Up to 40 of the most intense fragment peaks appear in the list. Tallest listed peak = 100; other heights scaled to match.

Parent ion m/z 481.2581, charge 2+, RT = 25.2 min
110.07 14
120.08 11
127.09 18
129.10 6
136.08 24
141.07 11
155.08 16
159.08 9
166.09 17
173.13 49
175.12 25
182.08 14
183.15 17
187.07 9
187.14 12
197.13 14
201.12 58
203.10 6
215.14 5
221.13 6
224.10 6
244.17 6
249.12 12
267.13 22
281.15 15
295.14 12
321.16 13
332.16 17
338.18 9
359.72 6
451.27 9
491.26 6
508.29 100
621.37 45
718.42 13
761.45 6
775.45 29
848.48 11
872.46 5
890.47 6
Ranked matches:
1) ADGPIGLYR | near certain
Modifications: none
Molecular formula: C43H68N12O13
Calculated monoisotopic mass: 960.5029 Da
Error: -1.3 ppm
Explained intensity: 50%
Cleavages seen: 8 of 8
Annotation: 127.09 is internal GP-28, 136.08 is imm(Y), 155.08 is internal GP, 159.08 is a2, 175.12 is y1, 187.07 is b2, 321.16 is y2-17, 338.18 is y2, 359.72 is y6(2+), 451.27 is y3, 491.26 is y4-17, 508.29 is y4, 621.37 is y5, 718.42 is y6, 775.45 is y7, 872.46 is y8-18, 890.47 is y8

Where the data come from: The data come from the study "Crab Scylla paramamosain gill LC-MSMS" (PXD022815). In terms of species, the sample is from Scylla paramamosain. Proteolysis: trypsin. Fragmentation by HCD; spectra measured on Orbitrap Fusion Lumos.